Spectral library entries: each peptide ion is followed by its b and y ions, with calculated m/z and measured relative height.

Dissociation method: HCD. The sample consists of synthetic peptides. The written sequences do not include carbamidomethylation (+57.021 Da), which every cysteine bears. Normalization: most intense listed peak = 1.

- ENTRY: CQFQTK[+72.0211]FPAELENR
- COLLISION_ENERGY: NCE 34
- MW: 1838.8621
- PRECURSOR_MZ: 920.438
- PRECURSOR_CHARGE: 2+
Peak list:
175.1190 0.310 = y_1; 289.1619 0.171 = y_2; 418.2045 0.079 = y_3; 531.2885 0.149 = y_4;
660.3311 0.097 = y_5; 731.3682 0.105 = y_6; 828.4210 1.000 = y_7; 975.4894 0.688 = y_8;
1175.6055 0.357 = y_9; 1276.6532 0.555 = y_10; 1404.7118 0.262 = y_11; 1422.6722 0.082 = b_11;
1551.7802 0.311 = y_12

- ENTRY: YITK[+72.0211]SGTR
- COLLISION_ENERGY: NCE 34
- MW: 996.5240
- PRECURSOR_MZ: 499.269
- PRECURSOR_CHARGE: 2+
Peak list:
175.1190 0.061 = y_1; 276.1666 0.007 = y_2; 277.1547 0.078 = b_2; 310.6718 0.010 = y_5^2+;
333.1881 0.047 = y_3; 361.1956 0.060 = y_6^2+; 417.7376 0.007 = y_7^2+; 420.2201 0.218 = y_4;
620.3362 0.159 = y_5; 721.3839 1.000 = y_6; 834.4680 0.104 = y_7

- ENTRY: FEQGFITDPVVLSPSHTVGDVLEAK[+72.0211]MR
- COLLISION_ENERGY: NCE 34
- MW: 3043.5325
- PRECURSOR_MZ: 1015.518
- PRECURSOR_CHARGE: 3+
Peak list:
175.1190 0.366 = y_1; 277.1183 0.523 = b_2; 306.1594 0.058 = y_2; 405.1768 0.205 = b_3;
462.1983 0.251 = b_4; 506.2755 0.046 = y_3; 577.3126 0.190 = y_4; 609.2667 0.148 = b_5;
706.3552 0.112 = y_5; 714.3692 0.119 = y_12^2+; 806.4116 0.271 = y_14^2+; 819.4393 0.164 = y_6;
823.3985 0.070 = b_7; 849.9276 0.366 = y_15^2+; 906.4697 0.168 = y_16^2+; 918.5077 0.406 = y_7;
956.0038 0.191 = y_17^2+; 1033.5347 0.172 = y_8; 1054.0645 0.881 = y_19^2+; 1090.5562 0.660 = y_9;
1111.5779 0.184 = y_20^2+; 1162.1018 0.348 = y_21^2+; 1189.6245 0.443 = y_10; 1218.6438 0.233 = y_22^2+;
1290.6722 0.479 = y_11; 1292.1780 0.056 = y_23^2+; 1320.6887 0.123 = y_24^2+; 1427.7311 0.184 = y_12;
1514.7632 0.104 = y_13; 1611.8159 1.000 = y_14; 1698.8479 0.550 = y_15; 1811.9320 0.252 = y_16;
1911.0004 0.070 = y_17

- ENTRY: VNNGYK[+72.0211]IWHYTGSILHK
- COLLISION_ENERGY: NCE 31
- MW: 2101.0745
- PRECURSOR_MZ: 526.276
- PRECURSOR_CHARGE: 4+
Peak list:
142.5895 0.016 = y_2^2+; 147.1128 0.499 = y_1; 214.1186 1.000 = b_2; 255.6736 0.079 = y_4^2+;
284.1717 0.877 = y_2; 299.1896 0.106 = y_5^2+; 327.7003 0.006 = y_6^2+; 328.1616 0.085 = b_3;
352.5259 0.012 = y_9^3+; 374.6848 0.030 = b_6^2+; 385.1830 0.189 = b_4; 397.2558 0.621 = y_3;
431.2269 0.005 = b_7^2+; 452.2471 0.112 = y_11^3+; 459.7558 0.089 = y_8^2+; 510.3398 0.195 = y_4;
518.9525 0.074 = y_12^3+; 528.2853 0.718 = y_9^2+; 548.2463 0.227 = b_5; 573.3069 0.172 = y_13^3+;
592.3140 0.043 = y_14^3+; 597.3719 0.168 = y_5; 621.3250 0.864 = y_10^2+; 630.3283 0.054 = y_15^3+;
654.3933 0.568 = y_6; 677.8669 0.771 = y_11^2+; 748.3624 0.090 = b_6; 753.3622 0.058 = b_12^2+;
755.4410 0.604 = y_7; 777.9250 0.986 = y_12^2+; 796.8782 0.021 = b_13^2+; 859.4567 0.301 = y_13^2+;
861.4465 0.021 = b_7; 887.9674 0.427 = y_14^2+; 918.5043 0.723 = y_8; 944.9888 0.017 = y_15^2+;
1055.5632 0.258 = y_9; 1241.6426 0.173 = y_10; 1354.7267 0.005 = y_11

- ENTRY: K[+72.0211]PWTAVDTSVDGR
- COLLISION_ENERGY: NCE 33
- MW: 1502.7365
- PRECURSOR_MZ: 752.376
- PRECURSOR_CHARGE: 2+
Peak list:
175.1190 0.146 = y_1; 232.1404 1.000 = y_2; 298.1761 0.056 = b_2; 347.1674 0.068 = y_3;
446.2358 0.037 = y_4; 665.3197 0.018 = b_12^2+; 919.4479 0.356 = y_9

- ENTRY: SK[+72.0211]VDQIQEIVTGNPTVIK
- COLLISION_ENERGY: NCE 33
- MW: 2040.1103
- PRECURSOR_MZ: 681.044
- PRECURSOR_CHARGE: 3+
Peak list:
147.1128 0.141 = y_1; 260.1969 0.137 = y_2; 288.1554 0.534 = b_2; 315.6583 0.050 = b_5^2+;
359.2653 0.088 = y_3; 372.2003 0.128 = b_6^2+; 387.2238 0.308 = b_3; 436.2296 0.113 = b_7^2+;
460.3130 0.020 = y_4; 500.7509 0.201 = b_8^2+; 502.2508 0.104 = b_4; 557.2930 0.022 = b_9^2+;
557.3657 0.492 = y_5; 630.3093 0.635 = b_5; 671.4086 0.101 = y_6; 728.4301 0.581 = y_7;
743.3934 0.439 = b_6; 829.4778 1.000 = y_8; 928.5462 0.772 = y_9; 1000.4946 0.375 = b_8;
1041.6302 0.182 = y_10; 1113.5786 0.053 = b_9; 1170.6729 0.196 = y_11; 1298.7314 0.025 = y_12

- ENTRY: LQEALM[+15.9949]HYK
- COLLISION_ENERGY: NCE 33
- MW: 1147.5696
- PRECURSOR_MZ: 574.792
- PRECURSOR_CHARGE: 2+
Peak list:
147.1128 0.122 = y_1; 242.1499 0.779 = b_2; 310.1761 0.205 = y_2; 371.1925 0.193 = b_3;
389.6995 0.037 = y_6^2+; 442.2296 0.061 = b_4; 447.2350 0.377 = y_3; 518.2501 0.095 = y_8^2+;
555.3137 0.022 = b_5; 594.2704 0.220 = y_4; 707.3545 0.191 = y_5; 778.3916 0.410 = y_6;
907.4342 1.000 = y_7; 1035.4928 0.065 = y_8

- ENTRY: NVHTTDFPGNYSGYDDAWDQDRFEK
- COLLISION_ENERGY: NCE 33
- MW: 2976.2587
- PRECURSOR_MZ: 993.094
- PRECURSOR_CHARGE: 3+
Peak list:
147.1128 0.800 = y_1; 276.1554 0.424 = y_2; 351.1775 0.746 = b_3; 553.2729 0.466 = b_5;
579.3250 0.729 = y_4; 597.7805 0.331 = y_9^2+; 655.2940 0.378 = y_10^2+; 668.2998 0.863 = b_6;
815.3682 1.000 = b_7; 822.4105 0.377 = y_6; 822.8499 0.325 = y_13^2+; 937.4374 0.714 = y_7;
1033.4298 0.389 = y_17^2+; 1081.9562 0.533 = y_18^2+; 1083.4854 0.784 = b_10; 1123.5167 0.763 = y_8;
1194.5538 0.574 = y_9; 1309.5808 0.679 = y_10; 1644.6925 0.446 = y_13; 1731.7245 0.409 = y_14

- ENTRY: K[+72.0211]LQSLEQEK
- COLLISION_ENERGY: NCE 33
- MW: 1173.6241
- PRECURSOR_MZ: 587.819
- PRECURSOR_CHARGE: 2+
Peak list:
147.1128 0.309 = y_1; 267.1319 0.010 = y_4^2+; 276.1554 0.134 = y_2; 314.2074 0.505 = b_2;
404.2140 0.168 = y_3; 442.2660 0.266 = b_3; 529.2980 0.043 = b_4; 533.2566 0.229 = y_4;
642.3821 0.014 = b_5; 646.3406 0.203 = y_5; 733.3727 0.816 = y_6; 771.4247 0.011 = b_6;
861.4312 1.000 = y_7; 974.5153 0.507 = y_8